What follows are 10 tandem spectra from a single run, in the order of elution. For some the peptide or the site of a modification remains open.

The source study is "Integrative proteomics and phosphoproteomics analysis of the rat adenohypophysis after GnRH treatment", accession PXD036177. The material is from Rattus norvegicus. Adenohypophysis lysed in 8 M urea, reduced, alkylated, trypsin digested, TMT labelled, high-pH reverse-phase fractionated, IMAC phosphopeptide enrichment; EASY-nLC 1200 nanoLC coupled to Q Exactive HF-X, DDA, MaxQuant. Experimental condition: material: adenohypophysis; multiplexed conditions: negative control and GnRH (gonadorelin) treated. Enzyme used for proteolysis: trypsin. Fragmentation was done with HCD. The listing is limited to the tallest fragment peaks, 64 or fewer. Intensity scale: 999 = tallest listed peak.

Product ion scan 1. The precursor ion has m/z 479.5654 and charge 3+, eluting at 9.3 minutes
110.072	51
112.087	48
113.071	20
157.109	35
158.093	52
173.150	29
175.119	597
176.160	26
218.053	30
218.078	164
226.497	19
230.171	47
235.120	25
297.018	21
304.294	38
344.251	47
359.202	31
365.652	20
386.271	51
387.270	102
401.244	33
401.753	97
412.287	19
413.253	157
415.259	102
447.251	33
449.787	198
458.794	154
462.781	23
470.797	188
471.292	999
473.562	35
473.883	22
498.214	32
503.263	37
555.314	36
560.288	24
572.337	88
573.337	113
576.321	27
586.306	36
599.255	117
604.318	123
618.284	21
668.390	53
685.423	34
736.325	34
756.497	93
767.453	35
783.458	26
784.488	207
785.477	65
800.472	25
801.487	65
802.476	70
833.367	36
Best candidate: [TMT6plex]-GESTPHTYC[Carbamidomethyl]R 85%
Bond coverage: 6 of 9
Protein: DENN domain containing 4B (Dennd4b, F1LTT7)
Residues whose order the peaks leave open: G1-S3, Y8-C9
Fragment ions: 110.072 [imm H] | 112.087 [imm R-NH3] | 157.109 [y1-H2O] | 158.093 [y1-NH3] | 175.119 [y1] | 230.171 [cleaved tag] | 473.562 [precursor-H2O³⁺] | 473.883 [precursor-NH3³⁺] | 498.214 [y3] | 503.263 [b3] | 576.321 [a4] | 586.306 [b4-H2O] | 599.255 [y4] | 604.318 [b4] | 736.325 [y5] | 833.367 [y6]

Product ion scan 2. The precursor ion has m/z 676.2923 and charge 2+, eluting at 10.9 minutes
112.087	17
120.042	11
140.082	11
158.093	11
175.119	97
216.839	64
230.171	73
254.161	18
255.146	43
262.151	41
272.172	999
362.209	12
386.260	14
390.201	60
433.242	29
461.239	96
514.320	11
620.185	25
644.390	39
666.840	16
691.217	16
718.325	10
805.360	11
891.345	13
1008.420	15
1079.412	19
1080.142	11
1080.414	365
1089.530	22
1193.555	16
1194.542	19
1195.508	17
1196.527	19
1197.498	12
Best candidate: [TMT6plex]-C[Carbamidomethyl]APC[Carbamidomethyl]SC[Carbamidomethyl]DPR 90%
Bond coverage: 6 of 8
Residues whose order the peaks leave open: P3-C4, C6-D7
Fragment ions: 112.087 [imm R-NH3] | 158.093 [y1-NH3] | 175.119 [y1] | 230.171 [cleaved tag] | 254.161 [y2-H2O] | 255.146 [y2-NH3] | 272.172 [y2] | 362.209 [a1] | 390.201 [b1] | 433.242 [a2] | 461.239 [b2] | 620.185 [internal-PC[Carbamidomethyl]SC[Carbamidomethyl]D] | 718.325 [b4] | 805.360 [b5] | 891.345 [y7] | 1080.414 [b7]

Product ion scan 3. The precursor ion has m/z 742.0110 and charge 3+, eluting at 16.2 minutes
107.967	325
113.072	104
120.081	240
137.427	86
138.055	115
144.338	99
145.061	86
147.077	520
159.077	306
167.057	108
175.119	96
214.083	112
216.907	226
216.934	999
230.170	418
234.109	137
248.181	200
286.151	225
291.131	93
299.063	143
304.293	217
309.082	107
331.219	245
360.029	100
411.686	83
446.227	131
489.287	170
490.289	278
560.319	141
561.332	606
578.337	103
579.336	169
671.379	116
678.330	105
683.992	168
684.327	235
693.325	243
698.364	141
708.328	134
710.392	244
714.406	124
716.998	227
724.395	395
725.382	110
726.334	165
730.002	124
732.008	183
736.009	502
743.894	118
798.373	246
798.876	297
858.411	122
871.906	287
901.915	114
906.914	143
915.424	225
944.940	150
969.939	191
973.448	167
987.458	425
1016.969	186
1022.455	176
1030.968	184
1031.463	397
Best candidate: unidentified

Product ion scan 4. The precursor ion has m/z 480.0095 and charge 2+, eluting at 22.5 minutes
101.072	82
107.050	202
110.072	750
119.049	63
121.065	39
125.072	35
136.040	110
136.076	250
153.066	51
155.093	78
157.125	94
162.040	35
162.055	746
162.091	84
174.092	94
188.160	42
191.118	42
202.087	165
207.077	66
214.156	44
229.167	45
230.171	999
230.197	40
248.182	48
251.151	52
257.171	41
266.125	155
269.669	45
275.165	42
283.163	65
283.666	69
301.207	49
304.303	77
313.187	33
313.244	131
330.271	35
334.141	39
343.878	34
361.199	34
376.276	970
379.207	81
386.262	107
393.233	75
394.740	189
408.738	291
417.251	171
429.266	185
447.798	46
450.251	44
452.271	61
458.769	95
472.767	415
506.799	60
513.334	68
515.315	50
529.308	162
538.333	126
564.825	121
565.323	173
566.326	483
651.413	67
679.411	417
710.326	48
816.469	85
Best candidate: unidentified

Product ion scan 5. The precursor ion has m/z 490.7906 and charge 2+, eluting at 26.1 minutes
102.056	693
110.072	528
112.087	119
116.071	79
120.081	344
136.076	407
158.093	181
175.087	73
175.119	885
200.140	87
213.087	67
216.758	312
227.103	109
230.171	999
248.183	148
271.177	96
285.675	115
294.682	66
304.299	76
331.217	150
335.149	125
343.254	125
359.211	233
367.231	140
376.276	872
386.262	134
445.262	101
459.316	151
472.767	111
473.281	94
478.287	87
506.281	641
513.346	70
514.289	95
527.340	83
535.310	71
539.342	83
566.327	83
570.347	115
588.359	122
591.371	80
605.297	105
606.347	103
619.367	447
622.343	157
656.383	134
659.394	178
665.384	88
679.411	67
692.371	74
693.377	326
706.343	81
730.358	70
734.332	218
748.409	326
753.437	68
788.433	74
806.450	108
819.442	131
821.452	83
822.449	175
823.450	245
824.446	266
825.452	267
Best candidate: [TMT6plex]-GTFSALR 50%
Fragment ions: 112.087 [imm R-NH3] | 120.081 [imm F] | 158.093 [y1-NH3] | 175.119 [y1] | 230.171 [cleaved tag] | 271.177 [y2-NH3] | 535.310 [b3] | 622.343 [b4] | 665.384 [a5] | 693.377 [b5] | 806.450 [b6]

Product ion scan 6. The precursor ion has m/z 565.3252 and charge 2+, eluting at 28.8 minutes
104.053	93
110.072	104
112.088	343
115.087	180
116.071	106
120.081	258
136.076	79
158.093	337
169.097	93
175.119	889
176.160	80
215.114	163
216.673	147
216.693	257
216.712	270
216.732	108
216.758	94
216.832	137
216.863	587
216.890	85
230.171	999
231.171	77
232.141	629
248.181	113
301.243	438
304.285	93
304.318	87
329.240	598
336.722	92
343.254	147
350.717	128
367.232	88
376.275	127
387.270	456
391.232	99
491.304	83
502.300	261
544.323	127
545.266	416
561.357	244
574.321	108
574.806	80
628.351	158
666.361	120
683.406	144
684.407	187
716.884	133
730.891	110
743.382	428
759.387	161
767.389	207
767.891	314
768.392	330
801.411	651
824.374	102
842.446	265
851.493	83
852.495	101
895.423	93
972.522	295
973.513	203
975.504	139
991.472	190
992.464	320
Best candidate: [TMT6plex]-VPSDDVLR 65%
Fragment ions: 112.088 [imm R-NH3] | 158.093 [y1-NH3] | 175.119 [y1] | 230.171 [cleaved tag] | 301.243 [a1] | 329.240 [b1] | 387.270 [y3] | 502.300 [y4] | 628.351 [b4] | 743.382 [b5] | 801.411 [y7] | 842.446 [b6]

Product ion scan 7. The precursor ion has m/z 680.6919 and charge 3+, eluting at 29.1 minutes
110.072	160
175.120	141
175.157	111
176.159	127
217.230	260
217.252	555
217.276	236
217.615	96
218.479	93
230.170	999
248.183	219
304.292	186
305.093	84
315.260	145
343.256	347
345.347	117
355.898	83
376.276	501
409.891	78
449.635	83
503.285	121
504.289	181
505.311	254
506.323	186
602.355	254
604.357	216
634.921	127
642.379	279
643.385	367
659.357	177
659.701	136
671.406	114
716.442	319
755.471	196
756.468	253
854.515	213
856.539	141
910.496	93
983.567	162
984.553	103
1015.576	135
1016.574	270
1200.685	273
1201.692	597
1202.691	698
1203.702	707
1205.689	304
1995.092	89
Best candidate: unidentified

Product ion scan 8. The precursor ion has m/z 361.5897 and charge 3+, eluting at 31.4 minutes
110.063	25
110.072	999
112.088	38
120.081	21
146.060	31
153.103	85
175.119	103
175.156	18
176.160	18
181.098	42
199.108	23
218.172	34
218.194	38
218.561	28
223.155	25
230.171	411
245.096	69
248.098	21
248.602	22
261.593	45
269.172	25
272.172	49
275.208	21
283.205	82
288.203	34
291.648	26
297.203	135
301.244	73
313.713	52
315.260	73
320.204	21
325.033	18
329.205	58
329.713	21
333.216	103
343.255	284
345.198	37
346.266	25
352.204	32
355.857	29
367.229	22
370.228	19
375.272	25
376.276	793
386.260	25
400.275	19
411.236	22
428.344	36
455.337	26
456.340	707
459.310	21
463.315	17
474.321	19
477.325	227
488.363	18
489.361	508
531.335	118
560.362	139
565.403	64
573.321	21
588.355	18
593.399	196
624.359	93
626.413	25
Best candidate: none found

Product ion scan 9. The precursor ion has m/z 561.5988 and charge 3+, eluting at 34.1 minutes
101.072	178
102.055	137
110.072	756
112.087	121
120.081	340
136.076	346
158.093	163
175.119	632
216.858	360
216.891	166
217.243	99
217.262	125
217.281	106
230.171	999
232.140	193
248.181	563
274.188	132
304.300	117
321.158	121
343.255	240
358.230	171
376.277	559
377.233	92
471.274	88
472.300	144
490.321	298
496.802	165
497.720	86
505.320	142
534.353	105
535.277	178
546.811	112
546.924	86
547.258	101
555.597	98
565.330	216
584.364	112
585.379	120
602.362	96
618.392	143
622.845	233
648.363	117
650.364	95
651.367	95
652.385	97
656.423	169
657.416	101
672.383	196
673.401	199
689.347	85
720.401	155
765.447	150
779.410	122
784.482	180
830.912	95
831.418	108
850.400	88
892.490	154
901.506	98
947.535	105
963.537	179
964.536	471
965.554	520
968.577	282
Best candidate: no peptide assigned

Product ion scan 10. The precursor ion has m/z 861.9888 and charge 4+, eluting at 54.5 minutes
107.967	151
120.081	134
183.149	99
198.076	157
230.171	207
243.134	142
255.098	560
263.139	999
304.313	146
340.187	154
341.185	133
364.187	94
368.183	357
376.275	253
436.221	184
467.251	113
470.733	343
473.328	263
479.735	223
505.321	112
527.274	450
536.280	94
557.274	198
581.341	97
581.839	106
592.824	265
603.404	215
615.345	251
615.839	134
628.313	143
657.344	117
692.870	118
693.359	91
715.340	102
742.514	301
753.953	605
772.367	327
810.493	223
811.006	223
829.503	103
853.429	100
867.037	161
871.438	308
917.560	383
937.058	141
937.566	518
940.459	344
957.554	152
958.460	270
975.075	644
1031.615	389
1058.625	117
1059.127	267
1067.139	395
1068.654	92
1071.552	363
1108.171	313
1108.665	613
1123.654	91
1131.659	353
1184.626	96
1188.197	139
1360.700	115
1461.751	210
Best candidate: not identified